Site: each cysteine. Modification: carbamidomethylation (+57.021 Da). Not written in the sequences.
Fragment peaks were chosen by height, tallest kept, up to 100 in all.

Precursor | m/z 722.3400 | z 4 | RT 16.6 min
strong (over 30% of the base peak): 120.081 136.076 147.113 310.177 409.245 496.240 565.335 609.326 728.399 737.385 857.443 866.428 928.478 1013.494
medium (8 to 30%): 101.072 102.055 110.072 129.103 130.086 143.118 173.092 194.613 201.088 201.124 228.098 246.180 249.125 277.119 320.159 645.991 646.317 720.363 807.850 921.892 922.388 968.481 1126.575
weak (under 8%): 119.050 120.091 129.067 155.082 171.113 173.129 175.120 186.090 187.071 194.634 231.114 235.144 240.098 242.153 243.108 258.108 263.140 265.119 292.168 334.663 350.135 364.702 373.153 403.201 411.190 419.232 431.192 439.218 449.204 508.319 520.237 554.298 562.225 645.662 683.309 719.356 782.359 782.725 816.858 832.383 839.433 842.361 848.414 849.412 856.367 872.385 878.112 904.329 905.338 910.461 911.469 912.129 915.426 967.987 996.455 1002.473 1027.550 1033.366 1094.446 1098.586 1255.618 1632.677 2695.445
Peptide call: (+43.01)-DTWYATGILSFDKSCAVAEYGVYVK
Match probability: 0.90
Error: -9.4 ppm | Matched intensity: 56% | Protein match: Haptoglobin (HP, P00738) | Precursor neutral mass: 2885.331 Da | Stretches of unproven order: D1-I8, L9-C15
Ions assigned: y8 = 928.478; immonium F = 120.081; y6 = 728.399; immonium Y = 136.076; y5 = 565.335; y7 = 857.443; y1 = 147.113; y3 = 409.245; y1-H2O = 129.103; immonium E = 102.055; LS internal = 201.124; y1-NH3 = 130.086; GI-CO internal = 143.118; y17^3 = 645.991; y2 = 246.180; YGV internal = 320.159; AE internal = 201.088; AT internal = 173.092; y17^2 = 968.481; GI internal = 171.113; y9 = 1027.550; AT-H2O internal = 155.082; y10 = 1098.586; y7-H2O = 839.433; y4 = 508.319; GVYV internal = 419.232; VY-CO internal = 235.144; VY internal = 263.140; y6^2 = 364.702; y8-H2O isotope = 911.469; SFD internal = 350.135; AVA internal = 242.153; EYGV internal = 449.204; LS-CO internal = 173.129; y8-H2O = 910.461

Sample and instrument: The sample originates from Homo sapiens. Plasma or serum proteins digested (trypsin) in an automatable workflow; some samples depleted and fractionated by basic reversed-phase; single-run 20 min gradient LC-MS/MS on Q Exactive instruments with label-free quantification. Recorded for this sample: material: serum. These are HCD spectra.